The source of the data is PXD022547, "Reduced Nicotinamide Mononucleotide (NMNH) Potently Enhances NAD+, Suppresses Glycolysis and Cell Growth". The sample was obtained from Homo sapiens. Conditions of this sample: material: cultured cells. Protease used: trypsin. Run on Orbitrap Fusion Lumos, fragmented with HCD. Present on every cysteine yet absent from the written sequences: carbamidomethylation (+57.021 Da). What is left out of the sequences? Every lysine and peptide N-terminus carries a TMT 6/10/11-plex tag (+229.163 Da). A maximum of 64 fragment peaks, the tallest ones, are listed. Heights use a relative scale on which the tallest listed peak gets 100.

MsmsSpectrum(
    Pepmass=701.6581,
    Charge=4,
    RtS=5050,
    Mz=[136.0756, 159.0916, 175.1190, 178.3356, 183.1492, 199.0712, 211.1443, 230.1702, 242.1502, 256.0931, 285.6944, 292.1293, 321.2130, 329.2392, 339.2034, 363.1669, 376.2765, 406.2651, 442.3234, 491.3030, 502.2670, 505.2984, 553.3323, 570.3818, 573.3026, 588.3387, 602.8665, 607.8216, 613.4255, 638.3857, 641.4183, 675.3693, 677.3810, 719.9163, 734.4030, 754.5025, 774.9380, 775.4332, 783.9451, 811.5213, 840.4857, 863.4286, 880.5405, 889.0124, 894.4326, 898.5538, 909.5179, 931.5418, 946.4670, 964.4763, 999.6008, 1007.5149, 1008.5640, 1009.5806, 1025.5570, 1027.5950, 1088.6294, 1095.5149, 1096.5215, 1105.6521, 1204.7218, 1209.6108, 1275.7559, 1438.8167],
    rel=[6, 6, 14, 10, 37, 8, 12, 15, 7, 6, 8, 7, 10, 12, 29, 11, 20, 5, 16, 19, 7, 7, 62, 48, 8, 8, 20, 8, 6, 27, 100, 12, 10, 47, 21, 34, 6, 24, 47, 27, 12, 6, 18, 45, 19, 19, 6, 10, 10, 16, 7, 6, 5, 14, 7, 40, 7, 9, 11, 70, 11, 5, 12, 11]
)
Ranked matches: {"VLQALGSEPIQYAVPVVKYDR": 0.99}
Calculated mass: 2802.6049 Da
Intensity explained: 78%
Organism: Homo sapiens
Order not shown by the fragments: P15-D20
Ions assigned: 175.1190: y(1), 1105.6521: y(7), 553.3323: y(7) 2+, 1204.7218: y(8), 602.8665: y(8) 2+, 1275.7559: y(9), 638.3857: y(9) 2+, 1438.8167: y(10), 719.9163: y(10) 2+, 783.9451: y(11) 2+, 840.4857: y(12) 2+, 889.0124: y(13) 2+, 1025.5570: y(16) 2+, 329.2392: b(1), 442.3234: b(2), 570.3818: b(3), 641.4183: b(4), 754.5025: b(5), 811.5213: b(6), 898.5538: b(7), 1027.5950: b(8), 1088.6294: y(7)-NH3, 774.9380: y(11)-H2O 2+, 775.4332: y(11)-NH3 2+, 880.5405: b(7)-H2O, 1009.5806: b(8)-H2O, 613.4255: a(4), 999.6008: a(8), 183.1492: PI-CO internal, 211.1443: PI internal, 242.1502: LQ internal, 292.1293: QY internal, 339.2034: PIQ internal, 363.1669: QYA internal, 502.2670: PIQY internal, 573.3026: PIQYA internal, 931.5418: PVVKYD internal, 136.0756: imm(Y), 230.1702: tag ion